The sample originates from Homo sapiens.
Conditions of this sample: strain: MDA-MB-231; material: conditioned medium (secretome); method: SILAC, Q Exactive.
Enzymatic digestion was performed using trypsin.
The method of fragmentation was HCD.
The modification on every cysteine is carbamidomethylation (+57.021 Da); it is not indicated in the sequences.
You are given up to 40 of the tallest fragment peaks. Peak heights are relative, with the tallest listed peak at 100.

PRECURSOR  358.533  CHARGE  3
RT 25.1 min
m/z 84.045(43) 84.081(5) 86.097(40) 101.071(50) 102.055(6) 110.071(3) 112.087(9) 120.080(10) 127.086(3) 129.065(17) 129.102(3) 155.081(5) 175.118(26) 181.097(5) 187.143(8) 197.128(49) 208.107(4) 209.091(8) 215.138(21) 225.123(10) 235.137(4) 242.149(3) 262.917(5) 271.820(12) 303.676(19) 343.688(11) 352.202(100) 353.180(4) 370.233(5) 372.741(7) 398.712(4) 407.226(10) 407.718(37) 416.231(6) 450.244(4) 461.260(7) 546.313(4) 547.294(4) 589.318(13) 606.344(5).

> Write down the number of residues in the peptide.
Length: 9 residues.

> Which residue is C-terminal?
Arginine, R.

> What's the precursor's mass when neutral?
1072.577 Da, from (m/z − 1.00728) × 3.

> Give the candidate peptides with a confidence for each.
- EIQPGAFRR (prob. 99%)

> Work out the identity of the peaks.
84.045,imm. E-H2O
86.097,imm. L/I
101.071,imm. Q
102.055,a1
112.087,imm. R-NH3
120.080,imm. F
127.086,int PG-CO
129.065,int GA
155.081,int PG
175.118,y1
215.138,a2
225.123,b2-H2O
235.137,y6^3+
242.149,int IQ
303.676,y5^2+
343.688,y6-NH3^2+
352.202,y6^2+
353.180,b3-H2O
407.718,y7-NH3^2+
416.231,y7^2+
461.260,y3-NH3
589.318,y5-NH3
606.344,y5